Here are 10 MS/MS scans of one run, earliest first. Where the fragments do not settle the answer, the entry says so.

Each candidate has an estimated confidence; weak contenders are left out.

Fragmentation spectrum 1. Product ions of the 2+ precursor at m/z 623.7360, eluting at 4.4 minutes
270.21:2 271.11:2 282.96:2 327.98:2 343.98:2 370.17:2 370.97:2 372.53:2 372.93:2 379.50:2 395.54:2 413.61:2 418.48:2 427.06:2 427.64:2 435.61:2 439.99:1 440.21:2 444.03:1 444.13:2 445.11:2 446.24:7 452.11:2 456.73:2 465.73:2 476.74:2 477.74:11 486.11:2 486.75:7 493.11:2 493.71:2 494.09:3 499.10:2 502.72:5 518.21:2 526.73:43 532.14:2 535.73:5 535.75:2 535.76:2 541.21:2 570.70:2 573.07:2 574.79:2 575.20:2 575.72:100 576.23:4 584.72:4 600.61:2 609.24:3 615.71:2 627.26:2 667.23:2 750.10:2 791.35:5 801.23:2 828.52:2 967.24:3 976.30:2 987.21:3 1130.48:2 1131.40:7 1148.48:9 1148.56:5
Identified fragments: y4 (446.24); y10-H3PO4 2+ (502.72); y7 (791.35); b8 (801.23)
Rank 1: SGSGS(ph)ESEPSSR [0.55]; or SGS(ph)GSESEPSSR [0.25]
From protein: Segment polarity protein dishevelled homolog DVL-2 (DVL2, O14641)
Species: Homo sapiens

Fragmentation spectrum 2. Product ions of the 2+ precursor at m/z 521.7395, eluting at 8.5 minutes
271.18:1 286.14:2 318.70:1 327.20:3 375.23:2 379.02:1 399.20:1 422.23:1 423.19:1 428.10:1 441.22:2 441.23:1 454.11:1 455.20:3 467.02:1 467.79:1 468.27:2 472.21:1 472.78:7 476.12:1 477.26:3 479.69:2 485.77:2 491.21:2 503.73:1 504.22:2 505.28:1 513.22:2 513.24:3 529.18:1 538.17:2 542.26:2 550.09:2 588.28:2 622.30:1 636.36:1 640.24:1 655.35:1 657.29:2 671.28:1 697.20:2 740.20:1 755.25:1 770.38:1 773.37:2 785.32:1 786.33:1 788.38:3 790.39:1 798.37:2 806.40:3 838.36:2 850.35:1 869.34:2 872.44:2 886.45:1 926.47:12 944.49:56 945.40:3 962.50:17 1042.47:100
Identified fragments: y2-NH3 (271.18); b4-H2O (441.22); y3 (455.20); precursor-NH3 2+ (513.22); b5 (588.28); b6-H3PO4 (657.29); y5 (671.28); b7-H3PO4 (770.38); y6 (785.32); y6 iso1 (786.33); y7-H3PO4 (788.38); b7-H2O (850.35); y7-NH3 (869.34); precursor (1042.47)
Rank 1: RTNSES(ph)LR [0.55]; or RTNS(ph)ESLR [0.35]
From protein: Zinc finger protein 507 (ZNF507, Q8TCN5)
Species: Homo sapiens

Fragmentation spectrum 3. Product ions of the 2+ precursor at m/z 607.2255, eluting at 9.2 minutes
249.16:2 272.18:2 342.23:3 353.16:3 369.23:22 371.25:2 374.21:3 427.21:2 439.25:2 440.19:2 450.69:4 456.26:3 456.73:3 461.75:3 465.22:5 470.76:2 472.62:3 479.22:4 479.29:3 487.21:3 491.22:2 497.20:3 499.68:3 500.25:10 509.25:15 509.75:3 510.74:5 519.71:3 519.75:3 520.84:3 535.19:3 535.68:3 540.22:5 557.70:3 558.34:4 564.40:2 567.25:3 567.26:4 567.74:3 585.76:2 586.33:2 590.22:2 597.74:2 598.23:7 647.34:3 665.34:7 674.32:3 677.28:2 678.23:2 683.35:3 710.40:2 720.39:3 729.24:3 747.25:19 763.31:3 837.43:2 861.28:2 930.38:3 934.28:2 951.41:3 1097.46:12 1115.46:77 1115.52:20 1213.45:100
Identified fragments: b4 (353.16); y3 (369.23); b5 (440.19); y8-H3PO4 2+ (450.69); y8 2+ (499.68); y9 2+ (535.19); precursor-H2O 2+ (598.23); b7 (678.23); b8-H3PO4 (747.25); y7-H3PO4 (763.31); y7 (861.28)
Rank 1: SGAHSS(ph)AS(ph)PPR [0.55]; or SGAHS(ph)SAS(ph)PPR [0.25]; or SGAHS(ph)S(ph)ASPPR [0.20]
From protein: Negative elongation factor E (NELFE, P18615)
Species: Homo sapiens

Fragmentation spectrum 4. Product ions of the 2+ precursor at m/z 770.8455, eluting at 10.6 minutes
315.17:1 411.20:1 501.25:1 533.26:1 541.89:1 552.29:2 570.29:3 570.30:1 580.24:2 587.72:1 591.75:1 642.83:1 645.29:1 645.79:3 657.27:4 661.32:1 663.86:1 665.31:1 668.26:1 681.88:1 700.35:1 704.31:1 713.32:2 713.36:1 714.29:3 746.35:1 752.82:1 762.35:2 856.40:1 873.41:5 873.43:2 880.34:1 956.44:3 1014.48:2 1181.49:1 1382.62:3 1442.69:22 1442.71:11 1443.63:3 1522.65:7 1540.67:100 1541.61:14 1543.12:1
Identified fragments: b3 (315.17); y4 (533.26); b6-H3PO4 (570.29); y11 2+ (657.27); y5 (661.32); y12-H3PO4 2+ (665.31); b6 (668.26); y12 2+ (714.29); y7 (873.41); b8 (880.34); y8-H3PO4 (956.44)
Rank 1: INSTAT(ph)PDQDRDK [0.75]; or INST(ph)ATPDQDRDK [0.10]
From protein: STE20-like serine/threonine-protein kinase (SLK, Q9H2G2)
Species: Homo sapiens

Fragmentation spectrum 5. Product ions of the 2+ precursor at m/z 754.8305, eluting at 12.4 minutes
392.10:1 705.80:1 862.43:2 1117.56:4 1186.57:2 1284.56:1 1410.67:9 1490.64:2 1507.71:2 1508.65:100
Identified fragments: b3 (392.10); y8 (862.43); y11 (1117.56); y12-H3PO4 (1186.57); y12 (1284.56); precursor (1508.65)
Rank 1: SHS(ph)PSASQSGSQLR [0.60]

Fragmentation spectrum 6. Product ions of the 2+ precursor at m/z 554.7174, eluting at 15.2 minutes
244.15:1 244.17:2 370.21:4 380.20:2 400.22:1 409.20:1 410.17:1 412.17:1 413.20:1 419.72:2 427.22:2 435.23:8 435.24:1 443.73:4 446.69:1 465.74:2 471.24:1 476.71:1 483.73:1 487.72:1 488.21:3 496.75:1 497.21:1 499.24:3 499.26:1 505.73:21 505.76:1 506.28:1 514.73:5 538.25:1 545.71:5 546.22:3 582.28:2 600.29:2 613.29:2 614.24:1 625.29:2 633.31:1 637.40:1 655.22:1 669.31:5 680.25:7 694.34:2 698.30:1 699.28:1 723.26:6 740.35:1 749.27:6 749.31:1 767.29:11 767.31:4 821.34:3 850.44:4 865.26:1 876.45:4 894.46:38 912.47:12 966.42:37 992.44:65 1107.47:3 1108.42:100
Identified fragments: y2 (244.17); b4-H3PO4 (499.24); precursor-H3PO4 2+ (505.73); precursor-H2O 2+ (545.71); b5-H3PO4 (600.29); b5-H2O (680.25); y5 (698.30); b6-H3PO4 (767.29); y6-H2O (767.31); b6 (865.26); precursor (1108.42)
Rank 1: S(ph)RSWTS(ph)PK [0.50]; or SRS(ph)WTS(ph)PK [0.25]; or S(ph)RSWT(ph)SPK [0.05]
From protein: Serine/arginine-rich splicing factor 10 (SRSF10, O75494)
Species: Homo sapiens

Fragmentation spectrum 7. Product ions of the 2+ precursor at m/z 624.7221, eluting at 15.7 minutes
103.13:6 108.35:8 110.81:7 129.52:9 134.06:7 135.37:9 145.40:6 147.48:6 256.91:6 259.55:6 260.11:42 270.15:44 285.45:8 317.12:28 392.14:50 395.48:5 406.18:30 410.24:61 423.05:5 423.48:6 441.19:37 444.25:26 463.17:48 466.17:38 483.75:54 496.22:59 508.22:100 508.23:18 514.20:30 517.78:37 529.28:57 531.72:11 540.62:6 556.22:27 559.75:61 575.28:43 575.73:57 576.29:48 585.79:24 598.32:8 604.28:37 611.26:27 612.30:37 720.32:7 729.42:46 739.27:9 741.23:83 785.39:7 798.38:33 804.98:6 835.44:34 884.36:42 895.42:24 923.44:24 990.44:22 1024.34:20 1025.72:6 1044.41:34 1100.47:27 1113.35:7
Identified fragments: y4-H3PO4 (410.24); b4-H3PO4 (441.19); y4 (508.22); precursor-H3PO4 2+ (575.73); y6-H3PO4 (612.30); b6 (741.23)
Rank 1: S(ph)HSFSDPS(ph)PK [0.35]; or SHS(ph)FSDPS(ph)PK [0.20]

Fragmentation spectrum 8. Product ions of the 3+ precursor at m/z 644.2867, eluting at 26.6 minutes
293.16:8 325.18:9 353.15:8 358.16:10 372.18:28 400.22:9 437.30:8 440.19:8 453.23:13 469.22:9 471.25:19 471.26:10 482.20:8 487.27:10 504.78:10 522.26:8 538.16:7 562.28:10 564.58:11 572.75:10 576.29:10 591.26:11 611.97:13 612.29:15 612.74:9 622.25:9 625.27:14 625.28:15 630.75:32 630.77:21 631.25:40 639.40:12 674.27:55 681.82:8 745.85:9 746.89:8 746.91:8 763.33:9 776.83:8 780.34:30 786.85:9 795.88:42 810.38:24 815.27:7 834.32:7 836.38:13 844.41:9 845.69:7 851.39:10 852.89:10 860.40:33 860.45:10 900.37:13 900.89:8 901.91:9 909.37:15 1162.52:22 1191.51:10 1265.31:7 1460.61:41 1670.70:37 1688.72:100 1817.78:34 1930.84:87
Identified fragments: internal EEV (358.16); b3 (372.18); y4-H3PO4 (400.22); b4-H2O (453.23); b4 (471.25); y12-H3PO4 2+ (625.28); y11 2+ (630.75); y11 2+ iso1 (631.25); y12 2+ (674.27); y13-H3PO4 2+ (681.82); y14 2+ (780.34); y15-H3PO4 2+ (795.88); y7 (810.38); y16-H3PO4 2+ (860.40); y16-H2O 2+ (900.37); y16 2+ (909.37); y11-H3PO4 (1162.52); y13 (1460.61); y15-H2O (1670.70); y15 (1688.72); y16 (1817.78); precursor (1930.84)
Rank 1: IEEVLSPEGS(ph)PSKS(ph)PSK [0.75]; or IEEVLSPEGS(ph)PSKSPS(ph)K [0.15]; or IEEVLSPEGS(ph)PS(ph)KSPSK [0.05]
From protein: Gamma-adducin (ADD3, Q9UEY8)
Species: Homo sapiens

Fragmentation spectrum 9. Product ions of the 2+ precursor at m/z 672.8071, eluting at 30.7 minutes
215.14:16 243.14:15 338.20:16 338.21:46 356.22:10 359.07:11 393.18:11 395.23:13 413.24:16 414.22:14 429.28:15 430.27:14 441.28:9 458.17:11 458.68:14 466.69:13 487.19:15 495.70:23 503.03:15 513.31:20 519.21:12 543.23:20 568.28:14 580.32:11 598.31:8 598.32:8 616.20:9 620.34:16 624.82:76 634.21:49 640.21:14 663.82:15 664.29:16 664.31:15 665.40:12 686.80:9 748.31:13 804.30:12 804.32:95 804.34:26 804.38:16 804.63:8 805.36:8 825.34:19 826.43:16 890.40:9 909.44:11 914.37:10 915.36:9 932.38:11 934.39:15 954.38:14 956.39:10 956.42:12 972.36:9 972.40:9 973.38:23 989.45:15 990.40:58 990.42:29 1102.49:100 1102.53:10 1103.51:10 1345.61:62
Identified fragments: a2 (215.14); b2 (243.14); b3-H2O (338.21); b3 (356.22); b4-H2O (395.23); b4 (413.24); y7 2+ (466.69); y9-NH3 2+ (543.23); b6-H2O (580.32); b6 (598.32); y4-H2O (616.20); y4 (634.21); precursor-NH3 2+ (664.29); y6 (804.32); b8 (826.43); y7-H2O (914.37); y7-NH3 (915.36); y7 (932.38); y8-NH3 (972.36); y9 (1102.49)
Rank 1: ELLGQGIDY(ph)EK [0.99]
Formula: C56H90N13O23P
Monoisotopic mass: 1343.6010 Da
From protein: COMM domain-containing protein 4 (COMMD4, Q9H0A8)
Species: Homo sapiens

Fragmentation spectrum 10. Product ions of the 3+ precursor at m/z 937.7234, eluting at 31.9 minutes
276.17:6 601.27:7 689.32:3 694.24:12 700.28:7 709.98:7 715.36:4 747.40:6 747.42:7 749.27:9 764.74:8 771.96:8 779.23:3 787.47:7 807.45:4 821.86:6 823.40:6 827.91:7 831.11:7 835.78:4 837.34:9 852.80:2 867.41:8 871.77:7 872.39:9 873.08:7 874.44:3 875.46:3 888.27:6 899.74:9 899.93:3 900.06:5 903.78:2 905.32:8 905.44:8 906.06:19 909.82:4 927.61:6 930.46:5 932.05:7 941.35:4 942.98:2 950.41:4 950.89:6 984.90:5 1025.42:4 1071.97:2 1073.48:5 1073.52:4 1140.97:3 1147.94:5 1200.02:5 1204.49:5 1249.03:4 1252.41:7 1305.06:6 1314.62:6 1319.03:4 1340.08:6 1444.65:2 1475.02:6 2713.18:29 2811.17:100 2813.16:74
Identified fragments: y2 (276.17); b11 2+ (601.27); y13-H3PO4 2+ (700.28); y7 (747.40); y13 2+ (749.27); b15-NH3 2+ (821.86); precursor-NH3 3+ (932.05); y23 2+ (1305.06); b12 (1314.62); b24 2+ (1319.03); precursor (2811.17)
Rank 1: SDISERPSVDDIESET(ph)GS(ph)TGALETR [0.60]; or SDISERPSVDDIES(ph)ETGS(ph)TGALETR [0.15]; or SDISERPSVDDIES(ph)ET(ph)GSTGALETR [0.10]
From protein: Phospholipid transfer protein C2CD2L (C2CD2L, O14523)
Species: Homo sapiens

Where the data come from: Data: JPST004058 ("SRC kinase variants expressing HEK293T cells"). Organism: Homo sapiens. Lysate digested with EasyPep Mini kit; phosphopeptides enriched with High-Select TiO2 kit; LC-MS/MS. Sample details: strain: HEK293T; material: cell lysate; extract: TiO2 phosphopeptide enrichment. Protein cleavage by trypsin.